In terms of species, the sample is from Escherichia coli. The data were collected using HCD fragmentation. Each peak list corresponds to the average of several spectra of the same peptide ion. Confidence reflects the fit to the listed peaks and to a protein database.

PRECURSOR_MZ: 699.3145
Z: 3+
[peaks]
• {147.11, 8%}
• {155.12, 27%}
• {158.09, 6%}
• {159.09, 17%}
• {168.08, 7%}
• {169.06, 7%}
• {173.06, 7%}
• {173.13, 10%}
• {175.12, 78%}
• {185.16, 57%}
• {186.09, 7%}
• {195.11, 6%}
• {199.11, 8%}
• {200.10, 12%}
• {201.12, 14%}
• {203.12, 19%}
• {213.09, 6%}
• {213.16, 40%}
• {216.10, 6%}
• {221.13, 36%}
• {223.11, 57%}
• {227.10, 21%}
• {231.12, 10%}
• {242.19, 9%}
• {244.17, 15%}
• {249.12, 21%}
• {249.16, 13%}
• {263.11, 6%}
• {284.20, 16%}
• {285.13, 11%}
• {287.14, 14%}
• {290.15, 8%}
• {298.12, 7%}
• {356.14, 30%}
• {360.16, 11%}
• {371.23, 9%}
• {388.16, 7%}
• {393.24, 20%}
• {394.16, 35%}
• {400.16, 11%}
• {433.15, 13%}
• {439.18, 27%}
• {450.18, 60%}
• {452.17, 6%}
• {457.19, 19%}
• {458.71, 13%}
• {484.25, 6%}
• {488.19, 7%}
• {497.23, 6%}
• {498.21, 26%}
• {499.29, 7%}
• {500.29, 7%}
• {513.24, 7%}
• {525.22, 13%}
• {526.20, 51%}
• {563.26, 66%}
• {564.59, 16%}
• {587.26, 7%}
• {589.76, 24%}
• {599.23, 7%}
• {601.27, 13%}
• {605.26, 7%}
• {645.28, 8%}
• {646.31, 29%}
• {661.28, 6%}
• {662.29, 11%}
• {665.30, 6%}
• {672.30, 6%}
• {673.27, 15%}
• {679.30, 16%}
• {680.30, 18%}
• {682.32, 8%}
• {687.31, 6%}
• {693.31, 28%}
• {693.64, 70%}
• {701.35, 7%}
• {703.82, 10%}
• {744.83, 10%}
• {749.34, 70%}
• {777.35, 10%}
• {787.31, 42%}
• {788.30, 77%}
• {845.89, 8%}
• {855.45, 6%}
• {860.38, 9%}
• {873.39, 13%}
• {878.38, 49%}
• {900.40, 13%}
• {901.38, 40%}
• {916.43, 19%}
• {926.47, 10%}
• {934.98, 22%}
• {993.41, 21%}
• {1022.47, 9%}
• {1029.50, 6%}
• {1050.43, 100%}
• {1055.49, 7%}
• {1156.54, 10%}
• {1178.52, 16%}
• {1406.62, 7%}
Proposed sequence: QGGYHFDLKGDEWIC(cam)DR
Est. probability: 99%
Modifications: carbamidomethylation on C15
Formula: C92H130N26O29S
Calculated monoisotopic mass: 2094.9218 Da
Bonds covered: 14 of 16
Labelled peaks: y8 = 1050.43, y1 = 175.12, b7-NH3 = 788.30, y5 = 749.34, prec-NH3+++ = 693.64, y4 = 563.26, y3 = 450.18, b5-NH3 = 526.20, y6 = 878.38, b7-H2O = 787.31, b8-NH3 = 901.38, b7-H2O++ = 394.16, y10++ = 646.31, prec-H2O+++ = 693.31, y9++ = 589.76, y7 = 993.41, immonium W = 159.09, y9 = 1178.52, b6-NH3 = 673.27, y3-NH3 = 433.15, b8-H2O = 900.40, b11-NH3++ = 601.27, b5-H2O = 525.22, int(HFD) = 400.16, int(HF) = 285.13, y12++ = 777.35, y11++ = 703.82, int(LK) = 242.19, y6-H2O = 860.38, y2 = 290.15, y13++ = 845.89, b2 = 186.09, y11 = 1406.62, b4-H2O = 388.16, b2-NH3 = 169.06, b2-H2O = 168.08, int(HFDL) = 513.24, int(GD) = 173.06, b5-H2O++ = 263.11, b12-H2O++ = 665.30, a2 = 158.09